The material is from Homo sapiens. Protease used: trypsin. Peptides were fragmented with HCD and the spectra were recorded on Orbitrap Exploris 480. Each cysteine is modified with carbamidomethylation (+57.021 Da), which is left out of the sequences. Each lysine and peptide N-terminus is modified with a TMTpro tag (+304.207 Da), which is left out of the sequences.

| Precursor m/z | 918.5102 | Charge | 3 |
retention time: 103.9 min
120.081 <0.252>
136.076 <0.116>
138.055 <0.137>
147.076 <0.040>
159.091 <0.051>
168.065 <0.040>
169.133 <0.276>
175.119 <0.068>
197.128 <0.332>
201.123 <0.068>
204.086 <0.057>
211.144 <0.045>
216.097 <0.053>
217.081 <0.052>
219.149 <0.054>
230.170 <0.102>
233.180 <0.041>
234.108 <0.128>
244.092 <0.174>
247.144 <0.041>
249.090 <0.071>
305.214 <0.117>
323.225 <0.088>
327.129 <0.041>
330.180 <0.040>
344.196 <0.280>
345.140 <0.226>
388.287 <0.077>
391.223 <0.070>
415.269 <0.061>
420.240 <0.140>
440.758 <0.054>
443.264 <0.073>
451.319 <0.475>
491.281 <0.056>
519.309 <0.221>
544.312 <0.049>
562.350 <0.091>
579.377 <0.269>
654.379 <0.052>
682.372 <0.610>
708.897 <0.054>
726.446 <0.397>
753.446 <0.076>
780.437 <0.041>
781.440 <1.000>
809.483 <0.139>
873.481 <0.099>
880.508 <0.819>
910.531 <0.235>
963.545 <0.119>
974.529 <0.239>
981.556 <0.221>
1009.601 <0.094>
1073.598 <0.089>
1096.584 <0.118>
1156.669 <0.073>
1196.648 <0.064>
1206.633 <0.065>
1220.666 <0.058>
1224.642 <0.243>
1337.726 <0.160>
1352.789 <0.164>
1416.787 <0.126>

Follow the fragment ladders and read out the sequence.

The precursor has m/z 918.5102 and charge 3+, which gives a neutral mass of 2752.509 Da.

The y ions, taken from the C-terminus, build up from water plus a proton (19.018):
y1 451.319: +432.301 = K(+304.21)
y2 579.377: +128.058 = Q
y3 726.446: +147.069 = F
y4 873.481: +147.035 = M(+15.99)
y5 974.529: +101.048 = T
y6 1073.598: +99.069 = V
y7 1220.666: +147.068 = F
y9 1416.787: +196.121 = a gap that fits P + V (order open)
Gap between the last y ion and the whole peptide (MH+): 1336.73 = an unassigned stretch

Take a proton (1.007) as the start and read the b series from the N-terminus:
b1 420.240: +419.233 = D with the terminal +304.21
b2 519.309: +99.069 = V
b3 682.372: +163.063 = Y
b4 781.440: +99.068 = V
b5 880.508: +99.068 = V
b6 981.556: +101.048 = T
b7 1096.584: +115.028 = D
b8 1224.642: +128.058 = Q
b9 1337.726: +113.084 = L/I

From these steps alone: DVYVVTDQL<gap 196.121>FVTM(+15.99)FQK. I and L are not distinguished.

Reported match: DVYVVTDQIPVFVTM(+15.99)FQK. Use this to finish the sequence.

- PV: calculated 196.121, observed 196.121
Its calculated mass is 2752.501 Da, and the precursor gives 2752.509.

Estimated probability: 0.99
Ion assignments:
- 120.081: immonium F
- 136.076: immonium Y
- 169.133: int. PV-CO
- 197.128: int. PV
- 201.123: int. VT
- 211.144: int. IP
- 216.097: int. DQ-CO
- 217.081: int. TD
- 219.149: int. VF-CO
- 244.092: int. DQ
- 247.144: int. VF
- 249.090: int. TM(+15.99)
- 305.214: cleaved tag
- 327.129: int. TDQ-H2O
- 344.196: int. PVF
- 345.140: int. TDQ
- 420.240: b1
- 443.264: int. PVFV
- 451.319: y1
- 519.309: b2
- 544.312: int. PVFVT
- 562.350: y2-NH3
- 579.377: y2
- 654.379: a3
- 682.372: b3
- 708.897: y9 2+
- 726.446: y3
- 753.446: a4
- 781.440: b4
- 809.483: y4-CH4SO
- 873.481: y4
- 880.508: b5
- 910.531: y5-CH4SO
- 963.545: b6-H2O
- 974.529: y5
- 981.556: b6
- 1009.601: y6-CH4SO
- 1073.598: y6
- 1096.584: b7
- 1156.669: y7-CH4SO
- 1196.648: a8
- 1206.633: b8-H2O
- 1220.666: y7
- 1224.642: b8
- 1337.726: b9
- 1352.789: y9-CH4SO
- 1416.787: y9